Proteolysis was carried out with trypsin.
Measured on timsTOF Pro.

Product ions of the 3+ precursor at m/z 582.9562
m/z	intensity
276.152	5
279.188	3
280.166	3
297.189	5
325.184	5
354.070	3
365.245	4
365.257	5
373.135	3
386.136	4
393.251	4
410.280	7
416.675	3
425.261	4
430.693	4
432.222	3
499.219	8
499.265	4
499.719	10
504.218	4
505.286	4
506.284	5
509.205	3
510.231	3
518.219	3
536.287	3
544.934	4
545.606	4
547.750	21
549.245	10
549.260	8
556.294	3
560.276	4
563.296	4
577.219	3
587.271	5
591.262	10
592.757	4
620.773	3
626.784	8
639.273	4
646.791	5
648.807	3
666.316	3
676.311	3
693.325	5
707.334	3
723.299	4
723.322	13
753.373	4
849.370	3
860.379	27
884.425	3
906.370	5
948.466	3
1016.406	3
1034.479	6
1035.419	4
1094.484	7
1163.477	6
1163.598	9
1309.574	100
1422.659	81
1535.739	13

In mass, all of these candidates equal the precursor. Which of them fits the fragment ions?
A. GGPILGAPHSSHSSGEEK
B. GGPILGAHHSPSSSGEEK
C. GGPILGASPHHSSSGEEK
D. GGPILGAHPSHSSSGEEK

The answer is C.

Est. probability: 99%
Annotated peaks:
| m/z | ion |
|---|---|
| 276.15 | y2 |
| 297.19 | a4 |
| 325.18 | b4 |
| 430.69 | y8^2 |
| 499.22 | y9^2 |
| 499.72 | y9^2 13C |
| 544.93 | y16^3 |
| 547.75 | y10^2 |
| 549.25 | y5 |
| 556.29 | b12^2 |
| 591.26 | y11^2 |
| 626.78 | y12^2 |
| 646.79 | y13-17^2 |
| 723.32 | y7 |
| 860.38 | y8 |
| 1094.48 | y10 |
| 1309.57 | y13 |
| 1422.66 | y14 |
| 1535.74 | y15 |